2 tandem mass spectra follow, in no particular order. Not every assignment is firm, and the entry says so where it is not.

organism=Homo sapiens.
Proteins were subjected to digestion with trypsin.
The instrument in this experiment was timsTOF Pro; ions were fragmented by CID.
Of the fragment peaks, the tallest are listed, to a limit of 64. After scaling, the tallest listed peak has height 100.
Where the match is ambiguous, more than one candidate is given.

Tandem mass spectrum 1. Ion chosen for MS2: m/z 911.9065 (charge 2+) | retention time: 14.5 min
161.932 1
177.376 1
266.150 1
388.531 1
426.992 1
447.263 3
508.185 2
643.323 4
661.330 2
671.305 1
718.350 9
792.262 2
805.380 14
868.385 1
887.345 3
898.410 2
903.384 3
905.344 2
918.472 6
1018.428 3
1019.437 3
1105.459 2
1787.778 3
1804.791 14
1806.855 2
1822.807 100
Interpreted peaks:
661.330	y6
718.350	y7 +G
805.380	y8 +S
903.384	b9
1018.428	b10 +D
1105.459	b11 +S
643.323	y6-H2O
1019.437	b10 isotope
Possible peptides:
* EGGKDAC[Carbamidomethyl]KGDSGGPLSC[Carbamidomethyl]K [60%]
* another sequence or form [40%]

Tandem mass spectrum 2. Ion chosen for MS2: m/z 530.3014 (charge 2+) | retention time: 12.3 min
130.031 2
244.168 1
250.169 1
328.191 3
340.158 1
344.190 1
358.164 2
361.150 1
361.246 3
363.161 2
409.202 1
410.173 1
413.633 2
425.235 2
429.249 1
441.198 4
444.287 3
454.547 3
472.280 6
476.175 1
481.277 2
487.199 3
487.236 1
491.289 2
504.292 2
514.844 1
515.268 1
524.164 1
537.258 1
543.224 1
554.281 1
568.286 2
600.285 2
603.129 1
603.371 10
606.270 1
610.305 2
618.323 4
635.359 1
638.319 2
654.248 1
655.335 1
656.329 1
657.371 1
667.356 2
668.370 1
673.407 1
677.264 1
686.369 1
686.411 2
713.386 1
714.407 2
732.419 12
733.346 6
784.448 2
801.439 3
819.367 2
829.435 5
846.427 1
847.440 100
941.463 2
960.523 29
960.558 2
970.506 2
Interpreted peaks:
603.371	y5
732.419	y6 +E
847.440	y7 +D
960.523	y8 +L
328.191	b3 +VLD
784.448	b7
472.280	y4-H2O
714.407	y6-H2O
829.435	y7-H2O
Possible peptides:
* VLDELTLTR [90%]
Elemental formula: C46H82N12O16
Monoisotopic mass: 1058.5972 Da
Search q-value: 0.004